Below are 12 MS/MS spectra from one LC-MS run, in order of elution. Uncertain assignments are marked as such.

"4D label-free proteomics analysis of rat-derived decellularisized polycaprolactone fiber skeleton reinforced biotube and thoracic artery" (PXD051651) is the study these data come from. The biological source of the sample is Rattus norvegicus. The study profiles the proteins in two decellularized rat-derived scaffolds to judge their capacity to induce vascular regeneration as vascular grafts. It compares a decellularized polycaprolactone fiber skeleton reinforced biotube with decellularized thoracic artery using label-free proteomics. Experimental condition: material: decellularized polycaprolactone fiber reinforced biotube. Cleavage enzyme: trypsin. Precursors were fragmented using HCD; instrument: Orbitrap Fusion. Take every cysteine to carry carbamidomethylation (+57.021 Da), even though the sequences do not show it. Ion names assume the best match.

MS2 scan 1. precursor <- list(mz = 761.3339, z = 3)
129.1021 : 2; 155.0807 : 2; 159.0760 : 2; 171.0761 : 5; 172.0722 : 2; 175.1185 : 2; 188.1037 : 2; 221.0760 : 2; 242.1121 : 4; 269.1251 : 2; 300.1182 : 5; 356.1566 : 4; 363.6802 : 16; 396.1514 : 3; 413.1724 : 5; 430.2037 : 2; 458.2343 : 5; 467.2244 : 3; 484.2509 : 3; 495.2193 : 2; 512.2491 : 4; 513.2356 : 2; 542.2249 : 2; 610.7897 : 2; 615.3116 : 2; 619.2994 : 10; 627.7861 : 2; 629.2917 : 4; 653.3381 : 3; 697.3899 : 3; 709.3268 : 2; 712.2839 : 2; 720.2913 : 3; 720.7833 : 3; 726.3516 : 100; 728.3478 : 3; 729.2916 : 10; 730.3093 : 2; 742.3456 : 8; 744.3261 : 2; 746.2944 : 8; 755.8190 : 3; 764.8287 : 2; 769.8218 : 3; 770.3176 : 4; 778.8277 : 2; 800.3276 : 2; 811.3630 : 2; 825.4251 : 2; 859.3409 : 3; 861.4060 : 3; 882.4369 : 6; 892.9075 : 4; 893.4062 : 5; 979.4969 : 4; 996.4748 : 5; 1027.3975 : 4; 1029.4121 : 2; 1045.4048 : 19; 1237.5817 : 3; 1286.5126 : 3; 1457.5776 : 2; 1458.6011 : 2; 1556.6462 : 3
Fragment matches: internal PG 155.08, a2 159.08, internal P[+15.9949]G 171.08, internal NG 172.07, y1 175.12, internal P[+15.9949]GA 242.11, internal PGN 269.13, internal P[+15.9949]GE 300.12, internal P[+15.9949]GAN 356.16, y7(2+) 363.68, y4 458.23, internal P[+15.9949]GANGV 512.25, y13-17(2+) 610.79, y13(2+) 619.30, y7-17 709.33, b16-18(2+) 720.29, b16-17(2+) 720.78, y7 726.35, b16(2+) 729.29, b8 746.29, b17-18(2+) 769.82, b17-17(2+) 770.32, b17(2+) 778.83, y8 825.43, b9 859.34, y9 882.44, y10 996.47, b11-18 1027.40, b11 1045.40, y13 1237.58, b14 1286.51, b16 1457.58, b17 1556.65
Candidates, best first:
1. GEDGKDGSP[+15.9949]GEP[+15.9949]GANGVPGNPGER	0.40

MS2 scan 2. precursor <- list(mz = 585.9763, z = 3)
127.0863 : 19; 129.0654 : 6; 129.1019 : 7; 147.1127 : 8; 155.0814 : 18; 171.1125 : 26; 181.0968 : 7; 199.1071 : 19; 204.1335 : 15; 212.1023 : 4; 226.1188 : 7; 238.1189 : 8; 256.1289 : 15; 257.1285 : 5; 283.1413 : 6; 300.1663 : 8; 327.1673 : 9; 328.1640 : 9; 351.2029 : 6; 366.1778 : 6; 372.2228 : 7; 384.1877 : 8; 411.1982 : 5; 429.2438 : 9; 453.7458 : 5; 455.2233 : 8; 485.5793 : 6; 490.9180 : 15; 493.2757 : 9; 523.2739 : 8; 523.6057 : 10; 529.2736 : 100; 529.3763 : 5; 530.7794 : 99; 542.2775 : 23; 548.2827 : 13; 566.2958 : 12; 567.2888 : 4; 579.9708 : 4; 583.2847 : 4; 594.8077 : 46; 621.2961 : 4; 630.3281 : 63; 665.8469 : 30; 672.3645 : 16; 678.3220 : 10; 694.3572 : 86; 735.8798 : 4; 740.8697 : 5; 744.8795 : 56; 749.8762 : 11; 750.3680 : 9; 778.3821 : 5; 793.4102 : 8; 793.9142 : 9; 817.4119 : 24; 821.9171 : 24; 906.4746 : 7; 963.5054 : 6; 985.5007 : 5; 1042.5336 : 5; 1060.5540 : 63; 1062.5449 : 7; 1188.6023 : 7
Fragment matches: internal GP-28 127.09, internal GA 129.07, y1-18 129.10, y1 147.11, internal GP 155.08, b2 171.11, internal PT-18 181.10, internal PT 199.11, y2 204.13, internal GAP 226.12, internal GPT-18 238.12, internal GPT 256.13, internal GAPG 283.14, internal PTGA 327.17, b4-18 351.20, y4 372.22, y5 429.24, y10(2+) 453.75, internal PTGAAG 455.22, y19(3+) 529.27, y12(2+) 530.78, y20(3+) 548.28, y13(2+) 566.30, precursor-18(3+) 579.97, y14(2+) 594.81, y15(2+) 630.33, y16(2+) 665.85, y8 672.36, y17(2+) 694.36, y18-18(2+) 735.88, y18(2+) 744.88, b10 793.41, y20(2+) 821.92, y10 906.47, y11 963.51, y12-18 1042.53, y12 1060.55, y14 1188.60
Candidates, best first:
1. IGPTGAAGAPGPHGSVGPAGK	0.99
Monoisotopic mass: 1754.9064 Da
Error: +0.4 ppm
Taxon: Rattus norvegicus
Order not shown by the fragments: P12-H13, G14-V16, P18-A19

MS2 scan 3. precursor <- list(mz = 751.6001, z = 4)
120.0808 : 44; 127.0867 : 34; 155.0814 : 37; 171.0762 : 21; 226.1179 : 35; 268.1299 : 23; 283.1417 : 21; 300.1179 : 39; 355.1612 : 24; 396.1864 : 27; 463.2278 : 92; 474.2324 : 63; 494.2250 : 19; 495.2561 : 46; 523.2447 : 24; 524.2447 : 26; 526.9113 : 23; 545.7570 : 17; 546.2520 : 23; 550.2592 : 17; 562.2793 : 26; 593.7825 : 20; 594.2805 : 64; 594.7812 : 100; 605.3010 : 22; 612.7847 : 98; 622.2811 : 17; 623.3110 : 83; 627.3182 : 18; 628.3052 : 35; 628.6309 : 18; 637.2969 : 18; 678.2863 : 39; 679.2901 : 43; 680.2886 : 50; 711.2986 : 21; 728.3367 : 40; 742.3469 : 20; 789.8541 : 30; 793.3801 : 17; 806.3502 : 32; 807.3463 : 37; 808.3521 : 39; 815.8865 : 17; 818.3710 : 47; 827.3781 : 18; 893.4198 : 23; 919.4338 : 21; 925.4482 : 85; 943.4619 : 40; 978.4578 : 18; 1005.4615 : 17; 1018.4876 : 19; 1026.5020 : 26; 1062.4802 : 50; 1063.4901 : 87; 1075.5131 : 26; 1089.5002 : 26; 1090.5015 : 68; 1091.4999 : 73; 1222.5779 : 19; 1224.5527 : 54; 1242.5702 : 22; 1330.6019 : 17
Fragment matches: F immonium 120.08, a2 127.09, b2 155.08, internal P[+15.9949]G 171.08, internal PQ 226.12, b3 268.13, internal GPQ 283.14, internal GEP[+15.9949] 300.12, internal PAGE 355.16, b5 396.19, y10-18(2+) 463.23, b6 495.26, b8-18 605.30, y13-18(2+) 612.78, b8 623.31, y7-18 627.32, y7-17 628.31, y17-18(2+) 789.85, b10 793.38, y18-18(2+) 818.37, y18(2+) 827.38, y10-18 925.45, y10 943.46, b12 1018.49, b13 1075.51, b14 1222.58, y13-18 1224.55, y13 1242.57
Candidates, best first:
1. GPP[+15.9949]GAVGAP[+15.9949]GPQGFQGPAGEP[+15.9949]GEP[+15.9949]GQTGPAGSR	0.35

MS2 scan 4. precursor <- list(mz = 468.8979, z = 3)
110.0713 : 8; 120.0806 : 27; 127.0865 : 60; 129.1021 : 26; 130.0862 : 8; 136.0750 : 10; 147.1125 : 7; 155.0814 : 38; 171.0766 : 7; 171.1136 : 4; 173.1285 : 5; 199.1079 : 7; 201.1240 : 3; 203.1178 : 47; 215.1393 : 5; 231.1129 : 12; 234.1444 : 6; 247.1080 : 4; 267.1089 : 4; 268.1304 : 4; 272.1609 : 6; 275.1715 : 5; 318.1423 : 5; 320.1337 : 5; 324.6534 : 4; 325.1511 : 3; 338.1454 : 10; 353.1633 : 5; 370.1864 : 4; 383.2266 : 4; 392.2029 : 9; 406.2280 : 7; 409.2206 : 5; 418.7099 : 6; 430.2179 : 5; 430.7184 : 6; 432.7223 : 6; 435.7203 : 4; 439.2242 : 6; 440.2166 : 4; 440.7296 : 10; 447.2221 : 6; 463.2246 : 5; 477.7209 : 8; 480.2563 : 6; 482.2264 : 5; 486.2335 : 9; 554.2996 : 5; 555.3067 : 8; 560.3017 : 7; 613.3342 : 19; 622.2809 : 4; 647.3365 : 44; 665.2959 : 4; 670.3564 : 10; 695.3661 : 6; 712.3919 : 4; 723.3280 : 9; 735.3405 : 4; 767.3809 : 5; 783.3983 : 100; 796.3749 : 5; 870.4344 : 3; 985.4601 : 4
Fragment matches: b2-18(2+) 120.08, y1-18 129.10, y1-17 130.09, Y immonium 136.08, y1 147.11, y2 234.14, b4(2+) 268.13, internal SFT[-18.0106] 318.14, y7(2+) 392.20, y4 406.23, y8(2+) 435.72, precursor-17(3+) 463.22, b5 622.28, y7 783.40, y8 870.43, y9 985.46
Candidates, best first:
1. KQYDSFT[-18.0106]FTASK	0.80

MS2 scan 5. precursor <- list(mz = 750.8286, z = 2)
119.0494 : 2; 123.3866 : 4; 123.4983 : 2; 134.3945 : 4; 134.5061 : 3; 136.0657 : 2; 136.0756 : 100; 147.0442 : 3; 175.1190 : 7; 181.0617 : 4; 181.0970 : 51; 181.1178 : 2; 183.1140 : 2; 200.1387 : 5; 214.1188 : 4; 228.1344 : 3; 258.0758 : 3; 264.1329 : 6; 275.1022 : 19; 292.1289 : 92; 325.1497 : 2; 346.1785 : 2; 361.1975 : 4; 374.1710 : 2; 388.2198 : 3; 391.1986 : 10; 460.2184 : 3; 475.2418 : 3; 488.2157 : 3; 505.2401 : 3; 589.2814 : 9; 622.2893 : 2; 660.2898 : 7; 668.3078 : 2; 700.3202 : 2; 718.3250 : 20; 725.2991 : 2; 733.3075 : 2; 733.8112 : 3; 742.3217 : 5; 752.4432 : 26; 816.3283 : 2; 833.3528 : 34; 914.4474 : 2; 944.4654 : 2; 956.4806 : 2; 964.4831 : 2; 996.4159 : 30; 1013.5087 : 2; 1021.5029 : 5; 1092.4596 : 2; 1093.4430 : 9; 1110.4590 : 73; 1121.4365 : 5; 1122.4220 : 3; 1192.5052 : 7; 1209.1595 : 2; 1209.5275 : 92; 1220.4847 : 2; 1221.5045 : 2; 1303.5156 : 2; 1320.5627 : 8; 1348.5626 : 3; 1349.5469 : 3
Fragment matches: Y immonium 136.08, y1 175.12, internal QV-28 200.14, internal VN 214.12, internal QV 228.13, a2 264.13, b2-17 275.10, b2 292.13, y2 361.20, b3-17 374.17, b3 391.20, y3 475.24, b4-17 488.22, b4 505.24, y4 589.28, y10-18(2+) 660.29, b5 668.31, y5-18 700.32, y5 718.33, precursor-17(2+) 742.32, y6-17 816.33, y6 833.35, y7 996.42, y8 1110.46, y9-17 1192.51, y9 1209.53, y10-17 1320.56
Candidates, best first:
1. YQVNYDENNWR	0.99
Monoisotopic mass: 1499.6430 Da
Error: -0.2 ppm
Taxon: Rattus norvegicus
Order not shown by the fragments: Y1-Q2

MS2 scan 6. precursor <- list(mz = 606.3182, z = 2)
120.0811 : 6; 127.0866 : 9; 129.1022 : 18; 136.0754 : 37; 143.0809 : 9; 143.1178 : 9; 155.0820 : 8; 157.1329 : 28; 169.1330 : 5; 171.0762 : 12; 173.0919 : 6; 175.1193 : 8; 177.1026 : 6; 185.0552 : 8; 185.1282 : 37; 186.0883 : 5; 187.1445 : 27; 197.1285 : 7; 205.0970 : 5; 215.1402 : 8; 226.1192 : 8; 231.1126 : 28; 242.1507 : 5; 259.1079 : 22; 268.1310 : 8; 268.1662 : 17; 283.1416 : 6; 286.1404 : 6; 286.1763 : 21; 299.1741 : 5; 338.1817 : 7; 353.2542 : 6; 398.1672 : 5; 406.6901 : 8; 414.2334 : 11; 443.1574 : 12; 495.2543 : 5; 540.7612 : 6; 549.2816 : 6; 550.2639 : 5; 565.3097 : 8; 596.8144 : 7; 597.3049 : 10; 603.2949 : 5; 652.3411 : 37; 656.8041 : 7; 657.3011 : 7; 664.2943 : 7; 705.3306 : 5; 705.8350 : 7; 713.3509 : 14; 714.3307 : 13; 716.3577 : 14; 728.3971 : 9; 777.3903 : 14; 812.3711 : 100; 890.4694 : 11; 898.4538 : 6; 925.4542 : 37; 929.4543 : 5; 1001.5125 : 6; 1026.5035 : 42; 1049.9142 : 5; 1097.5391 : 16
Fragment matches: Y immonium 136.08, internal AT-18 155.08, a2 157.13, internal AT 173.09, y1 175.12, b2 185.13, internal TL-28 187.14, internal TL-18 197.13, internal TL 215.14, b3-18 268.17, b3 286.18, y2 338.18, y6(2+) 406.69, y9-17(2+) 540.76, y4 565.31, precursor-18(2+) 596.81, precursor-17(2+) 597.30, y5 652.34, y6 812.37, y7 925.45, y8 1026.50, y9 1097.54
Candidates, best first:
1. LATLCSNLYR at M+1	0.99
Monoisotopic mass: 1209.6176 Da
Taxon: Rattus norvegicus
Order not shown by the fragments: N7-L8

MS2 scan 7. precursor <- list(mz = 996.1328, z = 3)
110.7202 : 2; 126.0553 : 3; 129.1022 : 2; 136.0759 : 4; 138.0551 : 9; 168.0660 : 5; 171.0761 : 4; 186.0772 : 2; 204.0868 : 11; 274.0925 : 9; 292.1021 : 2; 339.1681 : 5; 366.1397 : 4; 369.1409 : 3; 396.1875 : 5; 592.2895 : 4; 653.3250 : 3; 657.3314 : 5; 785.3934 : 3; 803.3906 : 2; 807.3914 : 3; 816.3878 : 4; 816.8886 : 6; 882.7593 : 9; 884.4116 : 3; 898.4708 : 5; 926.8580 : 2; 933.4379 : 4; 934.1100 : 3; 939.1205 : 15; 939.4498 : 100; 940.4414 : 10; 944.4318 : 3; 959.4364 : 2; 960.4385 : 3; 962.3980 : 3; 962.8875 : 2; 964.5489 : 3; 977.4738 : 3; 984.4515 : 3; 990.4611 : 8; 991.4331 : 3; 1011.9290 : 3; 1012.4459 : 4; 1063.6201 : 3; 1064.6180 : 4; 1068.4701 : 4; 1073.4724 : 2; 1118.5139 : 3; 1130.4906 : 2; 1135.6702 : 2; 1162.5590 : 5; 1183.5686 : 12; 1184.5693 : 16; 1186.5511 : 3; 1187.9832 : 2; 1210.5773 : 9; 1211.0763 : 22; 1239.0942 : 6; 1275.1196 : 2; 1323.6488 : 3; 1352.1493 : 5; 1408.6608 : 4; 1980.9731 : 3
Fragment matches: a2 129.10, Y immonium 136.08, y6 653.33, b15(2+) 926.86, b16(2+) 962.40, y9 964.55, precursor-17(3+) 990.46, b17(2+) 1011.93, y10 1063.62, y10 13C 1064.62, b18(2+) 1068.47, y21-17(2+) 1186.55
Candidates, best first:
1. GVYYDENCDRDNVN[+0.9840]HAVLVVGYGTQK	0.20
2. GVYYDENCDRDN[+0.9840]VNHAVLVVGYGTQK	0.20
3. GVYYDEN[+0.9840]CDRDNVNHAVLVVGYGTQK	0.15
The doubt is over which residue is modified.

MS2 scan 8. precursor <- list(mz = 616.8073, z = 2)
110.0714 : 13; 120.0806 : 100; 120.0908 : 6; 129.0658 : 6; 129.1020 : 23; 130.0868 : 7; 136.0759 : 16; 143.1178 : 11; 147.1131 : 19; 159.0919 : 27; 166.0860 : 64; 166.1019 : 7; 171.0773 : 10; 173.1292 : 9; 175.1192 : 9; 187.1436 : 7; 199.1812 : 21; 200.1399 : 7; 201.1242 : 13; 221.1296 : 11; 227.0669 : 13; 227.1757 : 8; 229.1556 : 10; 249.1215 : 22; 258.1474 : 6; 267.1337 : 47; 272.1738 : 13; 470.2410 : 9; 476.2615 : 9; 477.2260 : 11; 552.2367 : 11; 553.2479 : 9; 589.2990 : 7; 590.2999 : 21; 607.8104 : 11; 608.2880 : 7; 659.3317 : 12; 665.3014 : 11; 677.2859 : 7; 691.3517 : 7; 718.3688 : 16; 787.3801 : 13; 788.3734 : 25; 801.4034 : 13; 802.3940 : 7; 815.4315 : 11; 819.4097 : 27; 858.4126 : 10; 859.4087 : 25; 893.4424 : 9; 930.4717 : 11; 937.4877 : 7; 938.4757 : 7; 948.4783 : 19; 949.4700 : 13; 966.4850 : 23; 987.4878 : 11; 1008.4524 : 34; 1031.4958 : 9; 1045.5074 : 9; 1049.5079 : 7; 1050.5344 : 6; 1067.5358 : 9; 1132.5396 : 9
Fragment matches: H immonium 110.07, F immonium 120.08, b2 129.07, y1 166.09, y2-18 249.12, y2 267.13, internal PHLQ 476.26, b5 477.23, b6 590.30, precursor-18(2+) 607.81, precursor-17(2+) 608.29, b7 718.37, b8-18 801.40, b8-17 802.39, b8 819.41, y7 893.44, b9-18 948.48, b9-17 949.47, b9 966.49, b10-18 1049.51, b10 1067.54
Candidates, best first:
1. GANPHLQTFTF	0.99
Monoisotopic mass: 1231.5986 Da
Error: +1.2 ppm
Taxon: Rattus norvegicus
Order not shown by the fragments: G1-A2, N3-P4

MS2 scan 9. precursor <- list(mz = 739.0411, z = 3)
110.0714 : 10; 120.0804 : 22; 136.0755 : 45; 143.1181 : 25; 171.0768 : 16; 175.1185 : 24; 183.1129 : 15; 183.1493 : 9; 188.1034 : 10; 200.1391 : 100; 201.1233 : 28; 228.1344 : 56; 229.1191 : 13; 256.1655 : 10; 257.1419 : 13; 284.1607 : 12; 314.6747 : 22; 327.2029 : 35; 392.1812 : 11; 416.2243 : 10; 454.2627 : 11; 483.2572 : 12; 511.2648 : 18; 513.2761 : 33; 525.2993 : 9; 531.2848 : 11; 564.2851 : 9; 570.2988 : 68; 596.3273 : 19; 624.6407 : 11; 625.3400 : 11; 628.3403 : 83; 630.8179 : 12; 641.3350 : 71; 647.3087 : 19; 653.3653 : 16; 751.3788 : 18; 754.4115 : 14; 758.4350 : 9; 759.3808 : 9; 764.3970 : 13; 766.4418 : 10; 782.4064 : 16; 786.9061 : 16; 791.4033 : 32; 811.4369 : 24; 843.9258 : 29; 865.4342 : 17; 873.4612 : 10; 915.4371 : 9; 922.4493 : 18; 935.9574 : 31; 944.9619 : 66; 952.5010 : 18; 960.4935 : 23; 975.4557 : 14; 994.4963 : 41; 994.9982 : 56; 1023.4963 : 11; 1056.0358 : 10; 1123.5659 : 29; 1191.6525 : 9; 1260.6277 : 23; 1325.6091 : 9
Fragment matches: no assignments
Candidates, best first: none found

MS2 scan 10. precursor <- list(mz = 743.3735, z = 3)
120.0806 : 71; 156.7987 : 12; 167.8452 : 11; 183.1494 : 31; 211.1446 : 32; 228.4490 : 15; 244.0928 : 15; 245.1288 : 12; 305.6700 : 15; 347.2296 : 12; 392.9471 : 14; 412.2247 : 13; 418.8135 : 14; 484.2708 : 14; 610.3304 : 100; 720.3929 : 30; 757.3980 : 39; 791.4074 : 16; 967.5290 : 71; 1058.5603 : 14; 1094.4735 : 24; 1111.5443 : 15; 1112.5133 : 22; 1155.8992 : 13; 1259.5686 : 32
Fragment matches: F immonium 120.08, internal PL-28 183.15, internal PL 211.14, internal FP 245.13, y6(2+) 305.67, y9(2+) 484.27, y6 610.33, y7 757.40, y9 967.53, b11 1259.57
Candidates, best first:
1. ETEGWHTASLFPLFPSPGPR at M+2	0.60

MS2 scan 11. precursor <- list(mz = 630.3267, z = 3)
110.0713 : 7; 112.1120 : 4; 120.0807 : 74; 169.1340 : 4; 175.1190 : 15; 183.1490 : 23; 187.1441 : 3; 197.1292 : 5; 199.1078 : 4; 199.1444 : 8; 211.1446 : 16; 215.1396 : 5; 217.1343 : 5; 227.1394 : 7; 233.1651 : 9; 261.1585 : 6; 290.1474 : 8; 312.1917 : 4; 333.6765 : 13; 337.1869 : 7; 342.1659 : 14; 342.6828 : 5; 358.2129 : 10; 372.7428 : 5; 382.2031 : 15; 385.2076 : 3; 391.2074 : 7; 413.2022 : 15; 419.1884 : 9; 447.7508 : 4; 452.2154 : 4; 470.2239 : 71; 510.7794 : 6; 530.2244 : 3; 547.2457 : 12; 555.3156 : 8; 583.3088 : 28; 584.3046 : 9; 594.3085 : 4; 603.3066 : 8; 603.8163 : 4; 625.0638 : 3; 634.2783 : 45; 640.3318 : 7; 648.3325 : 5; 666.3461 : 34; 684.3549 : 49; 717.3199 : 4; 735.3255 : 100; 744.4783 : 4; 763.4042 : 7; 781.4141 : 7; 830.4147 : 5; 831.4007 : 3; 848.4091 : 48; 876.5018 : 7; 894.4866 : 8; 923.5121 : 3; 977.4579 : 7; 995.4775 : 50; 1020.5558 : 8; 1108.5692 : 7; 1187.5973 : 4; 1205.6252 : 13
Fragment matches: a1 112.11, F immonium 120.08, y1 175.12, internal PL-28 183.15, internal IT-28 187.14, internal IT-18 197.13, internal TP 199.11, a2 199.14, internal PL 211.14, internal IT 215.14, b2 227.14, internal LF-28 233.17, internal LF 261.16, y2 290.15, internal ITP 312.19, b3 342.17, internal PLF 358.21, a4 385.21, b4 413.20, y3 419.19, b5-18 452.22, b5 470.22, y4-17 530.22, y4 547.25, a6 555.32, b6 583.31, y10-18(2+) 594.31, y10(2+) 603.31, y5 634.28, b7-18 666.35, b7 684.35, y6-18 717.32, y6 735.33, b8-18 763.40, b8 781.41, y7 848.41, b9 894.49, y8 995.48, y9 1108.57, y10-18 1187.60, y10 1205.63
Candidates, best first:
1. [+26.0157]-LSDAGITPLFLTSQEDR	0.85
Monoisotopic mass: 1887.9578 Da
Error: +0.2 ppm
Order not shown by the fragments: L1-S2

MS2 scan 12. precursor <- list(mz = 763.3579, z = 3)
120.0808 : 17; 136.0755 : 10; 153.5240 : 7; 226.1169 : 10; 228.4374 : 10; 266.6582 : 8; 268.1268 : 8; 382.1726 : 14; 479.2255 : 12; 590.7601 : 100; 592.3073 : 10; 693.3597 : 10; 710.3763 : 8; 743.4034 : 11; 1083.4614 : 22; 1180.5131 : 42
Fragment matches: Y immonium 136.08, b3 268.13, b4 382.17, b5 479.23, y9(2+) 590.76, b6 592.31, b7 693.36, y8 1083.46, y9 1180.51
Candidates, best first:
1. LD[-18.0106]GNPLTQSSLPPDMYECLR	0.35